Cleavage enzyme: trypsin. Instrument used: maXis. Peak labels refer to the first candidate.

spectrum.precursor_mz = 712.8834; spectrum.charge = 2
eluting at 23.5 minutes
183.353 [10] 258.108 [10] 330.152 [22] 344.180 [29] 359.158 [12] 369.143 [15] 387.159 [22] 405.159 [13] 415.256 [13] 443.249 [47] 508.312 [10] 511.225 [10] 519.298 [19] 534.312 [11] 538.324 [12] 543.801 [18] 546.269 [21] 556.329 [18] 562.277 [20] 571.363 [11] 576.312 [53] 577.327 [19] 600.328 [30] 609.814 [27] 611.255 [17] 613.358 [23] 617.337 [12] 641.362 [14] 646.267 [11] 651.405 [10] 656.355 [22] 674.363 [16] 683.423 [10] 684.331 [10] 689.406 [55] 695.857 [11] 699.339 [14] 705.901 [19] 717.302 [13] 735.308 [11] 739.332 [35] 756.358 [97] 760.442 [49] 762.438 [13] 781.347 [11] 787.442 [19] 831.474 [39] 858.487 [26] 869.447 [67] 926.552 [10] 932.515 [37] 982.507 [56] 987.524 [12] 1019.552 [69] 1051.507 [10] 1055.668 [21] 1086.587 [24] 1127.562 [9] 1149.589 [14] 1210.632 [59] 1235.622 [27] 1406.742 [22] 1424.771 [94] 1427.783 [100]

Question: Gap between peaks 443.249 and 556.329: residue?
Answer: Observed difference: 113.080. Matching residue: leucine or isoleucine (L/I). Residue mass: 113.084.

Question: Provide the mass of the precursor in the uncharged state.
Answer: Mass (neutral) 1423.752 Da, computed as (m/z − 1.00728) × 2.

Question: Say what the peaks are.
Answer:
562.277  y4
699.339  y5
756.358  y6
869.447  y7
982.507  y8
1210.632  y10
656.355  y11(2+)
344.180  b3
443.249  b4
556.329  b5
739.332  y6-NH3
538.324  b5-H2O
651.405  b6-H2O
415.256  a4
1424.771  p

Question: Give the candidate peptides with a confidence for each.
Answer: LTEVLLGHNSWR
Assignment confidence: confident, 99%
Likely interfering peptide: STSESTAALGC(+57.02)LVK/2 at m/z 712.36, with y4 519.298, y6 689.406, y7 760.442, y8 831.474, y10 1019.552